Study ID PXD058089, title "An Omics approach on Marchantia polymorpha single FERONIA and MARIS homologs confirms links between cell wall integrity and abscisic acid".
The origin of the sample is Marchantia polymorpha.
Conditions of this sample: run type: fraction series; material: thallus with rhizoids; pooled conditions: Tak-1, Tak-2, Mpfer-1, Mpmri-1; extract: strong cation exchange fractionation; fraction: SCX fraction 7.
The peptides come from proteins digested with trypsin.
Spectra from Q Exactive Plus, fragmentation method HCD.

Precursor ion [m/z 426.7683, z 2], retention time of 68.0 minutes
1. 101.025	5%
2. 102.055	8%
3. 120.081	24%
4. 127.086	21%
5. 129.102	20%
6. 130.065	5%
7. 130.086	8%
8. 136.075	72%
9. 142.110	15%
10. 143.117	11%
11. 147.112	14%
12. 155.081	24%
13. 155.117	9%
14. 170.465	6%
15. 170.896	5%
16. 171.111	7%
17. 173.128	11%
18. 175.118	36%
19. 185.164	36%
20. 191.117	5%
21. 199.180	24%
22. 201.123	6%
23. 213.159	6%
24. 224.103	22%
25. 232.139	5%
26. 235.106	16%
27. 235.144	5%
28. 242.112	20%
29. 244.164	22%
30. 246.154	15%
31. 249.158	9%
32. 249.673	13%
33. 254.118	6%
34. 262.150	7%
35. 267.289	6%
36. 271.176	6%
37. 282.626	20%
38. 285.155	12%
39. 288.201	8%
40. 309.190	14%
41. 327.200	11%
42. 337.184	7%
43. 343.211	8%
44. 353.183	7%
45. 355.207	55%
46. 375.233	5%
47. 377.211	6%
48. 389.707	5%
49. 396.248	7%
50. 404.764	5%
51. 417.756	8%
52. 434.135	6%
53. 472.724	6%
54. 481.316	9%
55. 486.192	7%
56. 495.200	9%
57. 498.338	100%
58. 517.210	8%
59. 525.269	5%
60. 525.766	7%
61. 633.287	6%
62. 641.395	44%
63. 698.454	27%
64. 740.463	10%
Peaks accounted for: 175.118 y1 +R, 288.201 y2 +L, 498.338 y4 +PI, 249.673 y4(2+), 698.454 y6 +SI, 155.081 b2 +GP, 242.112 b3 +S, 271.176 y2-NH3, 481.316 y4-NH3, 224.103 b3-H2O, 337.184 b4-H2O, 127.086 a2
Peptide matches:
1. GPSIPILR - fairly confident
Chemical formula: C39H69N11O10; Explained intensity: 31%; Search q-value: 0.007; Measured neutral mass: 851.522 Da; Stretches of unproven order: G1-P2, P5-I6